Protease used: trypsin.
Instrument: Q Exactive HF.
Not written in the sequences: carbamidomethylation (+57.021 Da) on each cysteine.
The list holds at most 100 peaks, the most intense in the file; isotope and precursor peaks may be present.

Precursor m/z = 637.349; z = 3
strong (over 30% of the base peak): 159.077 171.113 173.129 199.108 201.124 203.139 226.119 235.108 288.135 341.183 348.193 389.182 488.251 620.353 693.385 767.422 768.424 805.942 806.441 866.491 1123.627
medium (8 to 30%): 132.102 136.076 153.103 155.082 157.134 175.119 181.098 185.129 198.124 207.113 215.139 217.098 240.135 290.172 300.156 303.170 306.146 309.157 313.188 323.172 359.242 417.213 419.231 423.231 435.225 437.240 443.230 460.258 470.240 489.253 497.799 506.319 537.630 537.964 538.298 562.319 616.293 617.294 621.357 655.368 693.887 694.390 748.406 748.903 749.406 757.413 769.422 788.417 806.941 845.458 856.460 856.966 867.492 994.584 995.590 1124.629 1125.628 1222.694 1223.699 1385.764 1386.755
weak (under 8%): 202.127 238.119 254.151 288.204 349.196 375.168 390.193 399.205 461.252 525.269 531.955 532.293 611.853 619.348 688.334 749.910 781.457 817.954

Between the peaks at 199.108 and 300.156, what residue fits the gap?
Spacing 101.048 -> threonine (T), residue mass 101.048.

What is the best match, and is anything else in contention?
{"TPTPQYVEKVFNFALR": 0.99}

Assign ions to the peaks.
[(175.119, "y1"), (288.204, "y2"), (359.242, "y3"), (620.353, "y5"), (767.422, "y6"), (866.491, "y7"), (994.584, "y8"), (497.799, "y8^2+"), (1123.627, "y9"), (562.319, "y9^2+"), (1222.694, "y10"), (611.853, "y10^2+"), (1385.764, "y11"), (693.385, "y11^2+"), (757.413, "y12^2+"), (805.942, "y13^2+"), (537.630, "y13^3+"), (856.460, "y14^2+"), (199.108, "b2"), (300.156, "b3"), (525.269, "b5"), (688.334, "b6"), (748.406, "y12-H2O^2+"), (748.903, "y12-NH3^2+"), (181.098, "b2-H2O"), (171.113, "a2"), (389.182, "internal PQY"), (488.251, "internal PQYV"), (617.294, "internal PQYVE"), (136.076, "imm(Y)"), (489.253, "internal PQYV iso1"), (537.964, "y13^3+ iso1"), (538.298, "y13^3+ iso2"), (621.357, "y5 iso1"), (693.887, "y11^2+ iso1"), (694.390, "y11^2+ iso2"), (749.406, "y12-NH3^2+ iso1"), (749.910, "y12-NH3^2+ iso2"), (768.424, "y6 iso1"), (769.422, "y6 iso2"), (806.441, "y13^2+ iso1"), (806.941, "y13^2+ iso2"), (856.966, "y14^2+ iso1"), (867.492, "y7 iso1"), (995.590, "y8 iso1"), (1124.629, "y9 iso1"), (1125.628, "y9 iso2"), (1223.699, "y10 iso1"), (1386.755, "y11 iso1")]